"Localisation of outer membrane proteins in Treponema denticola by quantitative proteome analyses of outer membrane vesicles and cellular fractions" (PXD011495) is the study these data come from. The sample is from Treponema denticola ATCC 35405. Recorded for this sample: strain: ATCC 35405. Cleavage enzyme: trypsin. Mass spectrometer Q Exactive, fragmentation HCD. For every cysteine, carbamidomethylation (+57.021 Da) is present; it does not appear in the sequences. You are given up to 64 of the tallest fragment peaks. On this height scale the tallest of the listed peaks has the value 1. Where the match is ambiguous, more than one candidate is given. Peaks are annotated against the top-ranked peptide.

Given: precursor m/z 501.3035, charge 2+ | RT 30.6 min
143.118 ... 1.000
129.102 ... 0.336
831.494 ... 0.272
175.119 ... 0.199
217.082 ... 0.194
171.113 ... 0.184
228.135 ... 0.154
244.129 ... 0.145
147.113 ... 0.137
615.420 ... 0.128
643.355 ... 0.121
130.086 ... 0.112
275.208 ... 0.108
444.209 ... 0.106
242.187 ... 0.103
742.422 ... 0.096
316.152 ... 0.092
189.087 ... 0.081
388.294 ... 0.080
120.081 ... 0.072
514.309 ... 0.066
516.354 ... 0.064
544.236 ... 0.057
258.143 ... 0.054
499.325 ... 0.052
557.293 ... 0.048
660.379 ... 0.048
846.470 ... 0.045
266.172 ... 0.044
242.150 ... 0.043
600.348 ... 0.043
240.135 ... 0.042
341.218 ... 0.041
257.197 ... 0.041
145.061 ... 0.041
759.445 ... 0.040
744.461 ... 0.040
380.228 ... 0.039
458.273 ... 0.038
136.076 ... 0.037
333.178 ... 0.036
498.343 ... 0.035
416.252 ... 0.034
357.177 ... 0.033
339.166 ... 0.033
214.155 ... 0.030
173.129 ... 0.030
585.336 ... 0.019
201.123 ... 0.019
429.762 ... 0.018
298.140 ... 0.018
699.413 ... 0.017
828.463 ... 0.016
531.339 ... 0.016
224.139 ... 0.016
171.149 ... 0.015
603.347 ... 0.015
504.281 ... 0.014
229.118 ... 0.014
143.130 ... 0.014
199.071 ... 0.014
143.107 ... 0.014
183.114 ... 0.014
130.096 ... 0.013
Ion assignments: y1 at 147.113, y2 at 275.208, y3 at 388.294, y4 at 516.354, y5 at 615.420, y6 at 744.461, y7 at 831.494, y7²⁺ at 416.252, b2 at 171.113, b3 at 258.143, y1-H2O at 129.102, y1-NH3 at 130.086, y2-H2O at 257.197, y4-H2O at 498.343, y4-NH3 at 499.325, b3-H2O at 240.135, a2 at 143.118, int IS-CO at 173.129, int IS-H2O at 183.114, int SE-CO at 189.087, int SE-H2O at 199.071, int IS at 201.123, int QL-CO at 214.155, int SE at 217.082, int VQ at 228.135, int EV at 229.118, int QL at 242.150, int LK at 242.187, int SEV-H2O at 298.140, int SEV at 316.152, int EVQ-H2O at 339.166, int VQL at 341.218, int EVQ at 357.177, int SEVQ at 444.209
Ranking:
- GISEVQLKK: high
PTMs: none; Molecular formula: C44H80N12O14; Calculated mass: 1000.5917 Da; Mass error: +0.7 ppm; Share of listed intensity explained: 73%; Bonds covered: 7 of 8; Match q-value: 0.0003